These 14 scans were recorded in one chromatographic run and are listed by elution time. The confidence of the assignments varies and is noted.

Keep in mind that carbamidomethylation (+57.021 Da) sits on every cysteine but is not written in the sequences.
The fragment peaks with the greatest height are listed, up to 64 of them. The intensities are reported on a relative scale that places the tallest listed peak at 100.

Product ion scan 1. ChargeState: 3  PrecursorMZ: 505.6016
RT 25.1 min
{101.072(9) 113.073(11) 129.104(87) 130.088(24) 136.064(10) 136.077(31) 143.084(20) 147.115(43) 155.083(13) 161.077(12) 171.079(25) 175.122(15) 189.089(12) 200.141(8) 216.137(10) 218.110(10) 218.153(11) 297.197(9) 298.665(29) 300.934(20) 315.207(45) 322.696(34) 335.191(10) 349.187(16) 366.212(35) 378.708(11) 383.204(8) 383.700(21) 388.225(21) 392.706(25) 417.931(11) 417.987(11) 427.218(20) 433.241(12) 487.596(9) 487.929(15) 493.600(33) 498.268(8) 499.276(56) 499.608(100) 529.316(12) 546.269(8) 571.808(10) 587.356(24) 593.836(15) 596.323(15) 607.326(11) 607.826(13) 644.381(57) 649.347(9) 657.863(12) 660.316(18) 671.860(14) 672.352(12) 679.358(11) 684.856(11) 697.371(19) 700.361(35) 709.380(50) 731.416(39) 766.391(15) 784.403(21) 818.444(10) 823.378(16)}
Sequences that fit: unknown
Measured neutral mass: 1513.783 Da

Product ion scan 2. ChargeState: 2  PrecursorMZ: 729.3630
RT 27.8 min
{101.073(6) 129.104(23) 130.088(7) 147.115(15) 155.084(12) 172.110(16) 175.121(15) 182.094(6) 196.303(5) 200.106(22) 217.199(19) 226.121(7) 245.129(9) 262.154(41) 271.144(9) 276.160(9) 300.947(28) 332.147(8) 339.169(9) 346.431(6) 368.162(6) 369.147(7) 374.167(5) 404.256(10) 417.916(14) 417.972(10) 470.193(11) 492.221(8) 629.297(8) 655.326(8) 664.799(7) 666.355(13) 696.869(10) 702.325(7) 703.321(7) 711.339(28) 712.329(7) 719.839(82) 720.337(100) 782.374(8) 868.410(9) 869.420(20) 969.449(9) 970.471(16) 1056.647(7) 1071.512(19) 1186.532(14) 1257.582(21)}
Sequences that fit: no peptide assigned
Measured neutral mass: 1456.711 Da

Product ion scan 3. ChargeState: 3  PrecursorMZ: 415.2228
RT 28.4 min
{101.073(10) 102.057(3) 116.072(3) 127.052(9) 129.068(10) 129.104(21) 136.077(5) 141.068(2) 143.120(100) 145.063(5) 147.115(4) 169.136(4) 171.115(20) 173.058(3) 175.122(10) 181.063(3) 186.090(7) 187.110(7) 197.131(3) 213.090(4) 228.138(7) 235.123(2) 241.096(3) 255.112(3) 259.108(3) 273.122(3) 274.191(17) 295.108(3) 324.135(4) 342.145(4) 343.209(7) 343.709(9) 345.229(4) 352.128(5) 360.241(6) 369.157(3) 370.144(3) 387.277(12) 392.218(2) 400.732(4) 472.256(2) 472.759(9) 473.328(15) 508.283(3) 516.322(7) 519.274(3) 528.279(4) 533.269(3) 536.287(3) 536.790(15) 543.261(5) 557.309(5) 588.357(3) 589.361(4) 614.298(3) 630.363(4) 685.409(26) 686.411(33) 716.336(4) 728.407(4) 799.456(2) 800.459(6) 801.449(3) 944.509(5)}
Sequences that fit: no confident match
Measured neutral mass: 1242.647 Da

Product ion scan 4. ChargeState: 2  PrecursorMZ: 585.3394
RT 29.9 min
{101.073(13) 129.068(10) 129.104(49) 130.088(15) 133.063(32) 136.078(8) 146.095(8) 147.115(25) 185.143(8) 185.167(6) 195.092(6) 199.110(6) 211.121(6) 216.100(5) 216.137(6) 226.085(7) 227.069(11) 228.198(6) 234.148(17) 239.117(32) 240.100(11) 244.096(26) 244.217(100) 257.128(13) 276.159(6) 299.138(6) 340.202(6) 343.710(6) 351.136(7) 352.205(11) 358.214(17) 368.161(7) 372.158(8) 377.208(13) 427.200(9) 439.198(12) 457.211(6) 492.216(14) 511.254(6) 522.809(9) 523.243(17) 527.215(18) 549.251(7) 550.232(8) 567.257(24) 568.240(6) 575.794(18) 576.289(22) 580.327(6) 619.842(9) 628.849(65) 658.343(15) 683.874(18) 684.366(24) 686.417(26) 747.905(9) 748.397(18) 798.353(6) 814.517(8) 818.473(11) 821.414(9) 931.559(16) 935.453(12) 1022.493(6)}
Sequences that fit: {"THLITTATSPK": 0.50}
Measured neutral mass: 1168.664 Da
Annotation:
147.115 y1
818.473 y8
931.559 y9
239.117 b2
352.205 b3
129.104 y1-18
130.088 y1-17
211.121 a2
Likely also present: DQQQPDTEKPIVTEK/3 at m/z 585.97, with b2 244.096, y2 276.159, b3 372.158, y3 377.208, y6 686.417, y7 814.517

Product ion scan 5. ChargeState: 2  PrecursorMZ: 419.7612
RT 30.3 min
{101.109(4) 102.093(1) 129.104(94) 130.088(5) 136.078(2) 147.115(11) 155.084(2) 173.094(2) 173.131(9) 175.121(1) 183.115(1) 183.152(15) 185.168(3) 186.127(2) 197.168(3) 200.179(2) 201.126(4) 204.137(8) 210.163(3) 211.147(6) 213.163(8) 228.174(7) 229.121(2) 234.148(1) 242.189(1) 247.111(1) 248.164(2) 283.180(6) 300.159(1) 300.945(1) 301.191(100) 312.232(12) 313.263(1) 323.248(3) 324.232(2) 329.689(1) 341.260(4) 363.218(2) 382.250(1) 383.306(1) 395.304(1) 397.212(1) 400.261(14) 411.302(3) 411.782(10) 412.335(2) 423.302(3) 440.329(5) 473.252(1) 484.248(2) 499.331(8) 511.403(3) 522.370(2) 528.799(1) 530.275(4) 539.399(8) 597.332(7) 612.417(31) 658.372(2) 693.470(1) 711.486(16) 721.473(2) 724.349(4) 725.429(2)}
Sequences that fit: {"IKISYSK": 0.90}
Molecular formula: C39H67N9O11
Precursor mass error: +14.1 ppm
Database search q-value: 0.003
Measured neutral mass: 837.508 Da
Annotation:
147.115 y1
234.148 y2
397.212 y3
484.248 y4
597.332 y5
725.429 y6
363.218 y6(2+)
242.189 b2
129.104 y1-18
130.088 y1-17
101.109 imm(K)
136.078 imm(Y)
Likely also present: KVIVVPGK/2 at m/z 420.29, with y2 204.137, b2 228.174, y3 301.191, b3 341.260, y4 400.261, b4 440.329, y5 499.331, b5 539.399, y6 612.417, b7 693.470, y7 711.486

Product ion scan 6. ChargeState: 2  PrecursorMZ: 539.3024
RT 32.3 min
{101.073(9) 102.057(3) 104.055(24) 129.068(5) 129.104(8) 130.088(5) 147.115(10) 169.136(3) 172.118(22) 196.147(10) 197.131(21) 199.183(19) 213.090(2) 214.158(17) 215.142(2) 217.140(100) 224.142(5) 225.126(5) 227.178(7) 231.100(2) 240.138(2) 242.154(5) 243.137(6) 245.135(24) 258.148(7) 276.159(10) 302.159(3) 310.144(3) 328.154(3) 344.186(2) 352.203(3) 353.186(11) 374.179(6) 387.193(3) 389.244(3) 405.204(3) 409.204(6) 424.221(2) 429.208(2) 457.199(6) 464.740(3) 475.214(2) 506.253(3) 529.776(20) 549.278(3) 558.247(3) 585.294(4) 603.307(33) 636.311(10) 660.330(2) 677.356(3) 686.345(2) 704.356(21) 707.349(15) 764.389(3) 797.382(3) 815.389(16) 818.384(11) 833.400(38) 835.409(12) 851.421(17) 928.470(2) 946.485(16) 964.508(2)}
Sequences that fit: {"LLSSSASDVAK": 0.85}
Molecular formula: C45H80N12O18
Precursor mass error: +17.5 ppm
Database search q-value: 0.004
Measured neutral mass: 1076.590 Da
Annotation:
147.115 y1
677.356 y7
764.389 y8
851.421 y9
964.508 y10
227.178 b2
129.104 y1-18
130.088 y1-17
660.330 y7-17
199.183 a2
Likely also present: MLETPTEEK/2 at m/z 539.27, with b2 245.135, y2 276.159, b3 374.179, y3 405.204, y4 506.253, y5 603.307, y6 704.356, y7 833.400, y8 946.485

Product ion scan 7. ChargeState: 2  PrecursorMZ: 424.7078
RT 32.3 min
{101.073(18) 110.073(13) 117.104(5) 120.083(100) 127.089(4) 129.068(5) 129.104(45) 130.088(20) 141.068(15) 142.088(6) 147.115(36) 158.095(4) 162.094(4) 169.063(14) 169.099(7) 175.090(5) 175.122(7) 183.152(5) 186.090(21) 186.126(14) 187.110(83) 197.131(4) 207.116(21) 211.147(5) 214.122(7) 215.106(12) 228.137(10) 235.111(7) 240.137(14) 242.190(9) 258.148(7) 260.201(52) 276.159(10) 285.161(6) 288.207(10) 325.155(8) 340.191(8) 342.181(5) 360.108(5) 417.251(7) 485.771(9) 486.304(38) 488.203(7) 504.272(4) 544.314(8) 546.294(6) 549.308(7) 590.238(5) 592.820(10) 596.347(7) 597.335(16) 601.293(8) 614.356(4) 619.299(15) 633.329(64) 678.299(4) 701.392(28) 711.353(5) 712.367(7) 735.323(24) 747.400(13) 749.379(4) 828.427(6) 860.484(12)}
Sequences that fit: no peptide assigned
Measured neutral mass: 847.401 Da

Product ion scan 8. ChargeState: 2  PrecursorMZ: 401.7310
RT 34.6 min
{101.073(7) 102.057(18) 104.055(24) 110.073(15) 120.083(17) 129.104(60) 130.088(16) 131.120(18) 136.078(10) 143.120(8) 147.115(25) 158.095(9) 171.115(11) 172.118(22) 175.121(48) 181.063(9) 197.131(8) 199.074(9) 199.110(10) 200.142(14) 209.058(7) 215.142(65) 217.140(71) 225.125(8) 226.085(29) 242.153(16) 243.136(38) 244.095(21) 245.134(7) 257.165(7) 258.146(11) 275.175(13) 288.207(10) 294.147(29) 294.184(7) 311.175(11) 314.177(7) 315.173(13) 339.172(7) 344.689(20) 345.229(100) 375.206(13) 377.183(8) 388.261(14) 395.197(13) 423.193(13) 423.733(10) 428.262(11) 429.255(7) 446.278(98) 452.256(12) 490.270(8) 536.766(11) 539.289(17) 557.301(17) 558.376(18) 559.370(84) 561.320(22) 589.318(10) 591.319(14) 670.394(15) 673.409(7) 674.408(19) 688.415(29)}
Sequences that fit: {"ENLTGLR": 0.95}
Molecular formula: C33H59N11O12
Precursor mass error: +16.2 ppm
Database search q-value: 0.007
Measured neutral mass: 801.447 Da
Annotation:
175.121 y1
288.207 y2
345.229 y3
446.278 y4
559.370 y5
673.409 y6
244.095 b2
158.095 y1-17
429.255 y4-17
226.085 b2-18
339.172 b3-18
102.057 a1

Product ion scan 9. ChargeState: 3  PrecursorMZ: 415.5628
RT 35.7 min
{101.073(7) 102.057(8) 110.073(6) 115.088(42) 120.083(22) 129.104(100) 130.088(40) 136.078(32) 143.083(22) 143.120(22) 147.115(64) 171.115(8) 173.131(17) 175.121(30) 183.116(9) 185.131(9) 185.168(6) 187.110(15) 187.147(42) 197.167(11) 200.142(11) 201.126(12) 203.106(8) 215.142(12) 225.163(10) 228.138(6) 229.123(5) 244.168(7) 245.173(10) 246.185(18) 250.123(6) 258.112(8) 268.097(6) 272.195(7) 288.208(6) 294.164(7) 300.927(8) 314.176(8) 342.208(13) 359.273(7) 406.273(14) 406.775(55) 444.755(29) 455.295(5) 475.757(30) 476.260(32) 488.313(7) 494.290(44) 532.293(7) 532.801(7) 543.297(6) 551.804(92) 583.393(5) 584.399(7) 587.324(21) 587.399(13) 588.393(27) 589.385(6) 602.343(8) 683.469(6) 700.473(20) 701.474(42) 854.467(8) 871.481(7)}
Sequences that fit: {"AADVSEEIRVR": 0.90}
Molecular formula: C51H89N17O19
Precursor mass error: +11.6 ppm
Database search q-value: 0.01
Measured neutral mass: 1243.667 Da
Annotation:
175.121 y1
272.195 y4(2+)
444.755 y7(2+)
494.290 y8(2+)
551.804 y9(2+)
587.324 y10(2+)
143.083 b2
258.112 b3
871.481 y7-17
115.088 a2
102.057 imm(E)
Likely also present: KLVELVK/2 at m/z 414.79, with y1 147.115, y2 246.185, y3 359.273, y4 488.313, b5 583.393, y6 700.473

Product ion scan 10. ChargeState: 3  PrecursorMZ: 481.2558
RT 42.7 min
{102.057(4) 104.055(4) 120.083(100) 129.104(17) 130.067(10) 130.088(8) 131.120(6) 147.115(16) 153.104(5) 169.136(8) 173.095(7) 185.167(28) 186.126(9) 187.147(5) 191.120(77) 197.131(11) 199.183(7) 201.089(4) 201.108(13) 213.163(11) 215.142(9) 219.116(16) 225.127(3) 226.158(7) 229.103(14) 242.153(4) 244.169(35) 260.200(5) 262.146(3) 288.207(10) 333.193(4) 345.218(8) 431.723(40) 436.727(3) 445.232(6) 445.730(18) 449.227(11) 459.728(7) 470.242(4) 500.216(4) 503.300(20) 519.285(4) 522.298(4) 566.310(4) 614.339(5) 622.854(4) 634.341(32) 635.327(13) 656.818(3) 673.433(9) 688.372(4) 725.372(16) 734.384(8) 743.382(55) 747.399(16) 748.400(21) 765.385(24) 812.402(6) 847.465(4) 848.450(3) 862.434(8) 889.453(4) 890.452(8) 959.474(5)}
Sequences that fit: none found
Measured neutral mass: 1440.746 Da

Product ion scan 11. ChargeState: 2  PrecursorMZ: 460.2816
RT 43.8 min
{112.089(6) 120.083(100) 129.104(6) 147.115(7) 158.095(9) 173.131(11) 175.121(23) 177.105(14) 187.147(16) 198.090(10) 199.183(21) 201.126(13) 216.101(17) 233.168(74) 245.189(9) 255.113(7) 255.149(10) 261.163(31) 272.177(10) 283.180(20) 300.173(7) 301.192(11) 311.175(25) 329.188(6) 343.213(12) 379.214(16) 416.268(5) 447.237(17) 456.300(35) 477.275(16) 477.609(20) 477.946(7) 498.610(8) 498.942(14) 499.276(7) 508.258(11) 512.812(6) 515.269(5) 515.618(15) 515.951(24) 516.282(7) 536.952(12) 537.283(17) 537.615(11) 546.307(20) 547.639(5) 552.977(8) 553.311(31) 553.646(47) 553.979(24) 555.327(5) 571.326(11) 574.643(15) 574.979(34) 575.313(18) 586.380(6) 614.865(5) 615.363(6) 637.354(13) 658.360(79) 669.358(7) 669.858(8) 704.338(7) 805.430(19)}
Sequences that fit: not identified
Measured neutral mass: 918.549 Da

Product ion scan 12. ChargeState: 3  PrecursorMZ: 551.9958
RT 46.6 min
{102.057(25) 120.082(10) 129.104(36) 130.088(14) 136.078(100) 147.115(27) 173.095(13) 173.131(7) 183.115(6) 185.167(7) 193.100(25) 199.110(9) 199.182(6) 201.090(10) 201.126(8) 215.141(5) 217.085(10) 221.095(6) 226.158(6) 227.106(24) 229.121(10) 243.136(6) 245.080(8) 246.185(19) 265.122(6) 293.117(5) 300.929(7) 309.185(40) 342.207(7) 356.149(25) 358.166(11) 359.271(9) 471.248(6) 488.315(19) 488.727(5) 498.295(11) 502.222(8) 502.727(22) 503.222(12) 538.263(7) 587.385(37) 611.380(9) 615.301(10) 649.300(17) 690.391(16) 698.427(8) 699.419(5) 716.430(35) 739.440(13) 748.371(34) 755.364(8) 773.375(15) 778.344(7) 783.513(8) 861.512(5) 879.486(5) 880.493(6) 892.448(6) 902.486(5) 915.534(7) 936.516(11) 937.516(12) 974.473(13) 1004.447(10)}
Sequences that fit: {"RIPMIQPKPFDLAK": 0.85}
Molecular formula: C77H128N20O18S
Precursor mass error: +13.3 ppm
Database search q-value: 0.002
Measured neutral mass: 1652.966 Da
Annotation:
147.115 y1
690.391 y6
915.534 y8
498.295 b4
611.380 b5
739.440 b6
129.104 y1-18
130.088 y1-17
201.126 y2-17
120.082 imm(F)
Likely also present: DEKELTGYEVEIVK/3 at m/z 551.29, with b2 245.080, y2 246.185, y3 359.271, y4 488.315, b4 502.222, y5 587.385, y6 716.430, b7 773.375, y8 936.516

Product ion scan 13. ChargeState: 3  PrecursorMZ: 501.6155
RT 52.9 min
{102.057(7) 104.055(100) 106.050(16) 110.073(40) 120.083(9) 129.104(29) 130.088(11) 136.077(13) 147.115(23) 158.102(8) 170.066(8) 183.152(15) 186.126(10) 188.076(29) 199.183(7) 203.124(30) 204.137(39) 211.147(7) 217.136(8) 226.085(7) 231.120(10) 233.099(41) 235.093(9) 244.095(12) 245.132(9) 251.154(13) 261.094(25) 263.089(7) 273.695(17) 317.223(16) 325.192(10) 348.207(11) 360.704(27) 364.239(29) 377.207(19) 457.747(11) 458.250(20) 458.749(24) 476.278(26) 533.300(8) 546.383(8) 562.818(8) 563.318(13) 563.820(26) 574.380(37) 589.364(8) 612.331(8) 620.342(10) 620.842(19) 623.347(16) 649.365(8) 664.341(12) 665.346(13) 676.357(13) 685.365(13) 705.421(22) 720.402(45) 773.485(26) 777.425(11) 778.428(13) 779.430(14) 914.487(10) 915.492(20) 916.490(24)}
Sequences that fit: no confident match
Measured neutral mass: 1501.825 Da

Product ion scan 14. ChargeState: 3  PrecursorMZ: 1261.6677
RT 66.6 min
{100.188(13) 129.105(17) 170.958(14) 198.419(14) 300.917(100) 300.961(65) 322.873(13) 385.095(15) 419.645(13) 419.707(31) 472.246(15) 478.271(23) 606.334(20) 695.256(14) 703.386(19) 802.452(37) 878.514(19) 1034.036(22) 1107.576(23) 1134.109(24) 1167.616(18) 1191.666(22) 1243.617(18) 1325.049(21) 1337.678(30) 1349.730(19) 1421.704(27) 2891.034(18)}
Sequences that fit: none found
Measured neutral mass: 3781.981 Da

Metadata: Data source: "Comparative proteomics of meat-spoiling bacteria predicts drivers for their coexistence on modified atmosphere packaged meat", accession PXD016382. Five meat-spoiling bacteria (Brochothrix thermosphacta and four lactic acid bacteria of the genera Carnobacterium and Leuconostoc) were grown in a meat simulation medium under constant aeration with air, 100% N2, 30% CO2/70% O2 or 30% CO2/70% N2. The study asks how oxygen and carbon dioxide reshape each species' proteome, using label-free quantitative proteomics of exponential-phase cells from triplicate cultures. The sample: material: bacterial cells; medium: meat simulation medium; time: exponential growth phase. Proteins were subjected to digestion with trypsin. Mass spectrometer Q Exactive HF-X, fragmentation HCD.